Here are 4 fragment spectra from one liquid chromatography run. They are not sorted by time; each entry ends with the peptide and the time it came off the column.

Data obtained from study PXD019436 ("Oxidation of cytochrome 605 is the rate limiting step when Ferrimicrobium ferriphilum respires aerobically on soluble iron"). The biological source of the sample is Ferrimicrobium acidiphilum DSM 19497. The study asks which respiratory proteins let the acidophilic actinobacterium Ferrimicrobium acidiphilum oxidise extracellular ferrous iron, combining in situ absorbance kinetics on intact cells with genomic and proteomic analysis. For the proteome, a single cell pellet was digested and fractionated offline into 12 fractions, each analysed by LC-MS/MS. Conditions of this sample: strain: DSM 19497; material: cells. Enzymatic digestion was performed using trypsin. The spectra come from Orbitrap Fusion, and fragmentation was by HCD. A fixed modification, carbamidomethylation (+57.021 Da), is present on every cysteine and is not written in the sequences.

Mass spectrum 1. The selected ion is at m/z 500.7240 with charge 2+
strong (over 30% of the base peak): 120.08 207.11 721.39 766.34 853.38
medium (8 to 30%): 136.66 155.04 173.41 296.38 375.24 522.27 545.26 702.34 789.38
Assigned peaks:
m/z 375.24: y3 +LSR
m/z 522.27: y4 +M[+15.9949]
m/z 766.34: y6 +DE
m/z 853.38: y7 +S
m/z 702.34: y6-CH4SO
m/z 789.38: y7-CH4SO
m/z 207.11: a2
m/z 120.08: imm F
Top candidate: FSDEM[+15.9949]LSR, 0.99
Retention time: 22.3 min

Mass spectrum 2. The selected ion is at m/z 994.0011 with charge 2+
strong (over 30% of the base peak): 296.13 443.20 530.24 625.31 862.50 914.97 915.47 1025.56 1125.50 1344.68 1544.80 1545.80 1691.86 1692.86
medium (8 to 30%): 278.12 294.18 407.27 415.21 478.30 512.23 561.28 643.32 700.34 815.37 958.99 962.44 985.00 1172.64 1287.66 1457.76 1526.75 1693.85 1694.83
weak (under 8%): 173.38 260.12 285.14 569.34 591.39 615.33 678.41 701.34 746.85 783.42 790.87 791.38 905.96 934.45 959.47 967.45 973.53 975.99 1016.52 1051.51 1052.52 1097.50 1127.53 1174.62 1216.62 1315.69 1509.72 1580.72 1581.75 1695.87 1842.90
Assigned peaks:
m/z 294.18: y2 +FK
m/z 407.27: y3 +L
m/z 478.30: y4 +A
m/z 591.39: y5 +L
m/z 862.50: y8 +PSS
m/z 1025.56: y9 +Y
m/z 1172.64: y10 +F
m/z 1287.66: y11 +D
m/z 1344.68: y12 +G
m/z 1457.76: y13 +I
m/z 1544.80: y14 +S
m/z 1691.86: y15 +F
m/z 914.97: y16++ +H
m/z 296.13: b3 +ASH
m/z 443.20: b4 +F
m/z 530.24: b5 +S
m/z 643.32: b6 +I
m/z 700.34: b7 +G
m/z 815.37: b8 +D
m/z 962.44: b9 +F
m/z 1125.50: b10 +Y
m/z 790.87: b15++
m/z 905.96: y16-H2O++
m/z 278.12: b3-H2O
m/z 512.23: b5-H2O
m/z 625.31: b6-H2O
m/z 415.21: a4
m/z 615.33: a6
m/z 1097.50: a10
m/z 985.00: precursor-H2O++
m/z 285.14: int(HF)
m/z 791.38: b15++ iso1
m/z 915.47: y16++ iso1
m/z 1545.80: y14 iso1
m/z 1692.86: y15 iso1
Top candidate: ASHFSIGDFYPSSLALFK, 0.99
Retention time: 43.2 min

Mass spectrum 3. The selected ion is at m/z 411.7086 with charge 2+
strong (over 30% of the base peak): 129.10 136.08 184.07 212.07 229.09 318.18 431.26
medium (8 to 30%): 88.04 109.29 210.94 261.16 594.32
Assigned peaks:
m/z 261.16: y2 +NK
m/z 318.18: y3 +G
m/z 431.26: y4 +L
m/z 594.32: y5 +Y
m/z 229.09: b2 +NN
m/z 129.10: y1-H2O
m/z 212.07: b2-NH3
m/z 136.08: imm Y
Top candidate: NNYLGNK, 0.99
Retention time: 19.6 min

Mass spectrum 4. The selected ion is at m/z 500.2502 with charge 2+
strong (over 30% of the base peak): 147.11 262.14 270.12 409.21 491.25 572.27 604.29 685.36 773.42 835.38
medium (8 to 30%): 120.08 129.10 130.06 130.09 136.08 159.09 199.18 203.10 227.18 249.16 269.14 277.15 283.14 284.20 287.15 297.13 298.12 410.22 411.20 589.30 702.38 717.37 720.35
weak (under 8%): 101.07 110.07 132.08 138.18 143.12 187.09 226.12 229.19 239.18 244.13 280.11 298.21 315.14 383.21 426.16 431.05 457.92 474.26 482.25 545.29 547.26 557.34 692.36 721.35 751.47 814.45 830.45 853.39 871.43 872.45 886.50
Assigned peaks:
m/z 147.11: y1 +K
m/z 262.14: y2 +D
m/z 409.21: y3 +F
m/z 572.27: y4 +Y
m/z 685.36: y5 +L
m/z 871.43: y6 +W
m/z 315.14: b2 +QW
m/z 853.39: b6
m/z 129.10: y1-H2O
m/z 130.09: y1-NH3
m/z 244.13: y2-H2O
m/z 297.13: b2-H2O
m/z 298.12: b2-NH3
m/z 410.22: b3-H2O
m/z 411.20: b3-NH3
m/z 720.35: b5-H2O
m/z 721.35: b5-NH3
m/z 835.38: b6-H2O
m/z 101.07: a1
m/z 287.15: a2
m/z 491.25: precursor-H2O++
m/z 249.16: int(LY-CO)
m/z 277.15: int(LY)
m/z 426.16: int(YFD)
m/z 120.08: imm F
m/z 136.08: imm Y
m/z 159.09: imm W
Top candidate: QWLYFDK, 0.99
Retention time: 33.5 min